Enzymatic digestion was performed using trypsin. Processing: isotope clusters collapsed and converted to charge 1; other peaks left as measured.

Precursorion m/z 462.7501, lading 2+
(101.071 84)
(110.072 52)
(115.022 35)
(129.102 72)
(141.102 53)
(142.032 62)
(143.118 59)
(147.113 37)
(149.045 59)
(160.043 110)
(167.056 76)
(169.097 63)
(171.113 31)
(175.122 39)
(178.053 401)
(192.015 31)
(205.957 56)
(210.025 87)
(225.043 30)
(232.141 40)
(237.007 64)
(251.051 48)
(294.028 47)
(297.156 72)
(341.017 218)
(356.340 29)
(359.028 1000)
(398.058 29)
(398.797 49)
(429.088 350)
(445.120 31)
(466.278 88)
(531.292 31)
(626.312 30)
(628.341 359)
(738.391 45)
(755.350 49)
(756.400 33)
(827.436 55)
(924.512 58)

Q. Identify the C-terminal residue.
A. R, arginine.

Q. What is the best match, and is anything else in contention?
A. PAQPAVEGR
Conf.: near certain, 99%
Other possibilities: none

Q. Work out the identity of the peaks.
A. imm(Q) = 101.071, a2 = 141.102, b2 = 169.097, y1 = 175.122, y2 = 232.141, b3 = 297.156, y5 = 531.292, y6 = 628.341, y7-H2O = 738.391, y7 = 756.400, y8 = 827.436